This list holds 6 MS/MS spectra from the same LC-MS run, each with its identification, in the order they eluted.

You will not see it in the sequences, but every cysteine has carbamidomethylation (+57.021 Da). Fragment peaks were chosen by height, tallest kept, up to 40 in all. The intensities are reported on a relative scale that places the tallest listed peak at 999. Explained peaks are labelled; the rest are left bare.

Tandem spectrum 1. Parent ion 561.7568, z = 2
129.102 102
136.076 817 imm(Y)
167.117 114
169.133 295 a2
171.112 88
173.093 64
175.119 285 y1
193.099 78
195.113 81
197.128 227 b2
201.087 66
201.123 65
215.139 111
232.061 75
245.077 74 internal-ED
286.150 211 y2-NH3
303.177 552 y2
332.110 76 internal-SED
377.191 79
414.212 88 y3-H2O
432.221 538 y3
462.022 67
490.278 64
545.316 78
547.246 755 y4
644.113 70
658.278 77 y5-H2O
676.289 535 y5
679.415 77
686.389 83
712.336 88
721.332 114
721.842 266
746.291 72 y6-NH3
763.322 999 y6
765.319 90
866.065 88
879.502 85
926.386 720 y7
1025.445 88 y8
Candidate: PVYSEDEQR
Certainty: 99%
Could also be: none found
Matched intensity: 75%

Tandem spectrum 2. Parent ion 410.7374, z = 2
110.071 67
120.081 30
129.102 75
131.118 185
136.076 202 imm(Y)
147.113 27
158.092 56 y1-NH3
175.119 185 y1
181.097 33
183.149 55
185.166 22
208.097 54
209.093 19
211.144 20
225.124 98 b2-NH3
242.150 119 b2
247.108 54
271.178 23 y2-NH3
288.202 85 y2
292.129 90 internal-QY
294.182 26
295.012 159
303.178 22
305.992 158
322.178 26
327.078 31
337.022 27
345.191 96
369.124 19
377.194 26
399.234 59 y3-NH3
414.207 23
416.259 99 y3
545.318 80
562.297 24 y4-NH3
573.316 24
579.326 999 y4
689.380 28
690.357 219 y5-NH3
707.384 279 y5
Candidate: LQYQLR
Certainty: 99%
Could also be: none found
Matched intensity: 65%

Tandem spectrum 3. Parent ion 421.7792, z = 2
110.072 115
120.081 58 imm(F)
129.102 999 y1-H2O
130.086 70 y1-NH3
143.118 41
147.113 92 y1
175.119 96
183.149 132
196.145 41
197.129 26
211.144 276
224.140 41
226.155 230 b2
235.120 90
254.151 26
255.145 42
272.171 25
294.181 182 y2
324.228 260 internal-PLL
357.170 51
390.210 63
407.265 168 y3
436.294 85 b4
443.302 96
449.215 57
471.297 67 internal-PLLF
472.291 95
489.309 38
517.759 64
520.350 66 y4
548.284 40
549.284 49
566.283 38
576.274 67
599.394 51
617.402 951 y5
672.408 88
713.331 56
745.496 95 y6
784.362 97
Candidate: PKPLLFK
Certainty: 99%
Could also be: none found
Matched intensity: 64%

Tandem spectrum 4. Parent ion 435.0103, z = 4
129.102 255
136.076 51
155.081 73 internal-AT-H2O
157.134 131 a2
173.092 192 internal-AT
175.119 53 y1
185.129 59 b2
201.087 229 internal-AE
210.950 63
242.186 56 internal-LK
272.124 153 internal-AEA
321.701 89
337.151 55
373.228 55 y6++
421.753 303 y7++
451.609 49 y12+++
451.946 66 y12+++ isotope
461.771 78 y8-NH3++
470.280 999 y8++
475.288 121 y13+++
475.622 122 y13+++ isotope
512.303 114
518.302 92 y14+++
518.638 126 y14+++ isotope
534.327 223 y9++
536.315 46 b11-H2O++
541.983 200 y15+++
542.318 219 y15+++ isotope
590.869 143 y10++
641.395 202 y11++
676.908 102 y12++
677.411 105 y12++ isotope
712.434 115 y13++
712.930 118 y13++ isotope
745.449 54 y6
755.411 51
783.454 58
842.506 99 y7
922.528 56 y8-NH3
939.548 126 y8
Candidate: IAEAATLKPPPFLRGR
Certainty: 99%
Could also be: none found
Matched intensity: 87%

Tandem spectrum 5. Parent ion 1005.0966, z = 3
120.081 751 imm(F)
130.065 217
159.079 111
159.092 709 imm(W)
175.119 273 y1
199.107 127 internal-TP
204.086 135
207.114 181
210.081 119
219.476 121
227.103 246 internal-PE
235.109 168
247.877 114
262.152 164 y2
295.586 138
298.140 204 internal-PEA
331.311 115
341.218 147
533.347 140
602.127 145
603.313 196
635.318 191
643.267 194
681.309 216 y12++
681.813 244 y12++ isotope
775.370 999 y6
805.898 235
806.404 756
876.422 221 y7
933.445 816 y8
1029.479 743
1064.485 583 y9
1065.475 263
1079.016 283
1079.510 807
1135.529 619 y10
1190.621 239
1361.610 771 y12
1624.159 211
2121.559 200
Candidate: AQEEFGQGEWSEWSPEAMGTPWTESR with an M+1 precursor
Certainty: 85%
Could also be: none found
Matched intensity: 53%

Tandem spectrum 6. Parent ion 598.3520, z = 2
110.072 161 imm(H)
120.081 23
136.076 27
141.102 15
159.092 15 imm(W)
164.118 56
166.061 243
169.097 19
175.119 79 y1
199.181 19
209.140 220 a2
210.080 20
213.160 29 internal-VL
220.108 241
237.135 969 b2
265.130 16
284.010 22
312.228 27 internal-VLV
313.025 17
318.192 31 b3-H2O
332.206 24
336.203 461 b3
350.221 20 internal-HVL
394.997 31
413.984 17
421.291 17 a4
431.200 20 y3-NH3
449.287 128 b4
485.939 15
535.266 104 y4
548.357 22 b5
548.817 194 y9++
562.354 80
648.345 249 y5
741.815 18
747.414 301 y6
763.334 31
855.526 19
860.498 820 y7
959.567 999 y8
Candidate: VHVLVLSSWR
Certainty: 99%
Could also be: none found
Matched intensity: 84%

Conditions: Sample origin: Homo sapiens. The digest was prepared with trypsin. Ion dissociation was performed by HCD.